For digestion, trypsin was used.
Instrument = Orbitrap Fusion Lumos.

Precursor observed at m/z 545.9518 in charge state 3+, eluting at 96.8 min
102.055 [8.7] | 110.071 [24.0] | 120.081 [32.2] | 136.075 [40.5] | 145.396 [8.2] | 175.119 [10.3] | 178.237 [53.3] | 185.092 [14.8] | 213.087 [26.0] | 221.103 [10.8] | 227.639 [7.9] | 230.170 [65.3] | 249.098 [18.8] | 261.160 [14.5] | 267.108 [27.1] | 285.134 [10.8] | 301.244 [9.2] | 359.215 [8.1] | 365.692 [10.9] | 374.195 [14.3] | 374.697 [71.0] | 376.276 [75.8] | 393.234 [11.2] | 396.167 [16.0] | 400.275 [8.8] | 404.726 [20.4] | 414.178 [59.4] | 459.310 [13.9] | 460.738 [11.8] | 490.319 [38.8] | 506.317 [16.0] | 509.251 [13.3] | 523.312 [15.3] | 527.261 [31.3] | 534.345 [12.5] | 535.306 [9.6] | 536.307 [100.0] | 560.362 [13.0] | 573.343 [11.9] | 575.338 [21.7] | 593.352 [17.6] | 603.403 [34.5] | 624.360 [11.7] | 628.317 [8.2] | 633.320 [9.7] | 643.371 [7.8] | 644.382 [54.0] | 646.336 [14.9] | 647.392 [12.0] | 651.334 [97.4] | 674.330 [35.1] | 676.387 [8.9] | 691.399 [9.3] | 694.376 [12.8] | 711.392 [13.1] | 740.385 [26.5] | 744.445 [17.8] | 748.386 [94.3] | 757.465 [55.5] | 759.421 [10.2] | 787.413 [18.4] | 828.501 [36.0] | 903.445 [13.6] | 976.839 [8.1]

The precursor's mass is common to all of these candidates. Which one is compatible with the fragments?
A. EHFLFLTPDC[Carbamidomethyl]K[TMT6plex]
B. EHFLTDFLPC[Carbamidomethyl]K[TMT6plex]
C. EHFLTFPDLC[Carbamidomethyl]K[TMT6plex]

EHFLFLTPDC[Carbamidomethyl]K[TMT6plex], listed as A. Matching b and y ions: 10 for A, 6 for B and 6 for C.

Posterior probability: 0.99
Annotation: 102.055 is a1, 110.071 is immonium H, 120.081 is immonium F, 185.092 is internal PD-CO, 213.087 is internal PD, 230.170 is tag ion, 249.098 is b2-H2O, 261.160 is internal FL, 267.108 is b2, 285.134 is internal HF, 365.692 is y4-H2O^2, 374.697 is y4^2, 376.276 is y1, 396.167 is b3-H2O, 414.178 is b3, 509.251 is b4-H2O, 527.261 is b4, 536.307 is y2, 633.320 is y3-H2O, 646.336 is a5, 651.334 is y3, 674.330 is b5, 748.386 is y4, 759.421 is a6, 787.413 is b6